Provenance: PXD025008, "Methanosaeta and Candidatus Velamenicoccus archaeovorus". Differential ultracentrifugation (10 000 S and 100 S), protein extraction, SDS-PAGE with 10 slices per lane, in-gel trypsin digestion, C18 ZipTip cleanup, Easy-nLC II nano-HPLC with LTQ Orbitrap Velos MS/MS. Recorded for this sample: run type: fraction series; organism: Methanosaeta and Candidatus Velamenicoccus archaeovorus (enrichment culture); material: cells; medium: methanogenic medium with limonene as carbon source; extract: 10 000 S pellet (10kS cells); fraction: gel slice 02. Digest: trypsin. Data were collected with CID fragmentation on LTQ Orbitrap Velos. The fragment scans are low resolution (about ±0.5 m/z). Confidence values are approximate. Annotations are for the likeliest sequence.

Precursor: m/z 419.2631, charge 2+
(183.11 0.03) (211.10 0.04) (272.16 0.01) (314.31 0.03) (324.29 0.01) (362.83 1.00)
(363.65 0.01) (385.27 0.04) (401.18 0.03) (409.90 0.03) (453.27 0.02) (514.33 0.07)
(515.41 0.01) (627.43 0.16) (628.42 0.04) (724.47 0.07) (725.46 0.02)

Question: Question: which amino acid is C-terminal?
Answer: R, arginine.

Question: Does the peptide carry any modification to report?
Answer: The answer is no.

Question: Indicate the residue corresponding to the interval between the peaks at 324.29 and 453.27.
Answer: Gap of 128.98 observed, consistent with residue mass 129.04 for glutamate (E).

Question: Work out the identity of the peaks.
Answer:
272.16 → y2
385.27 → y3
514.33 → y4
627.43 → y5
314.31 → y5++
724.47 → y6
362.83 → y6++
211.10 → b2
324.29 → b3
453.27 → b4
183.11 → a2
515.41 → y4 isotope
628.42 → y5 isotope
725.46 → y6 isotope

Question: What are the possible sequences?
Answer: IPLEIPR
Certainty: 99%

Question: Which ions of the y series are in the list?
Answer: y2, y3, y4, y5 and y6.